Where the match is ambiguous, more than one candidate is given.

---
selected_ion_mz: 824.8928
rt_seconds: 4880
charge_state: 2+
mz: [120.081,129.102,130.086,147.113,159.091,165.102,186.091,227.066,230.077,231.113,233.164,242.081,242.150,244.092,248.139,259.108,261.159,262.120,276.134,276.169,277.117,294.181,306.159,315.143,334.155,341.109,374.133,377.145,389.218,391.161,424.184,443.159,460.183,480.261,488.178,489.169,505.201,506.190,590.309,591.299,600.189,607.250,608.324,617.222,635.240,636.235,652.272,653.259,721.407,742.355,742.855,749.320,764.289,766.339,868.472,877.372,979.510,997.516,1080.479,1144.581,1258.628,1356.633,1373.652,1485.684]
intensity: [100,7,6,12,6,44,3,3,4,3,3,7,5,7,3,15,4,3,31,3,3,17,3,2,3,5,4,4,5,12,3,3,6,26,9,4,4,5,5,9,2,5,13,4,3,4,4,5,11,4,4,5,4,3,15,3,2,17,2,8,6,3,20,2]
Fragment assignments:
147.113: y1
294.181: y2
480.261: y3
608.324: y4
721.407: y5
868.472: y6
997.516: y7
1144.581: y8
1258.628: y9
1373.652: y10
276.134: b2
391.161: b3
505.201: b4
652.272: b5
129.102: y1-H2O
130.086: y1-NH3
276.169: y2-H2O
590.309: y4-H2O
591.299: y4-NH3
979.510: y7-H2O
1356.633: y10-NH3
742.355: y11-H2O^2
259.108: b2-NH3
374.133: b3-NH3
488.178: b4-NH3
635.240: b5-NH3
764.289: b6-NH3
248.139: a2
230.077: int DN
233.164: int FL-CO
242.150: int LQ
244.092: int QD
261.159: int FL
262.120: int NF
277.117: int FE
306.159: int WF-CO
315.143: int QW
334.155: int WF
377.145: int DNF
389.218: int FLQ
424.184: int FEF
506.190: int DNFE
120.081: F immonium
159.091: W immonium
742.855: y11-H2O^2 iso1
Top hit: FQDNFEFLQWFK [99%]
Modified residues: none
Formula: C82H105N17O20
Error: -0.7 ppm
Bonds covered: 10 of 11
From protein: Microtubule-associated protein RP/EB family member 1 (PSYICH_LOCUS1335, A0A9P0CHY6)
Species: Psylliodes chrysocephalus
Residues the ladder does not order: F1-Q2

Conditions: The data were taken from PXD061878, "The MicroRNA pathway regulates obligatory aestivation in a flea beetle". The sample was prepared from Psylliodes chrysocephalus. Conditions of this sample: material: whole body, adult females (pool of 4). Protease for the digest: trypsin. The spectra come from Q Exactive, and fragmentation was by HCD.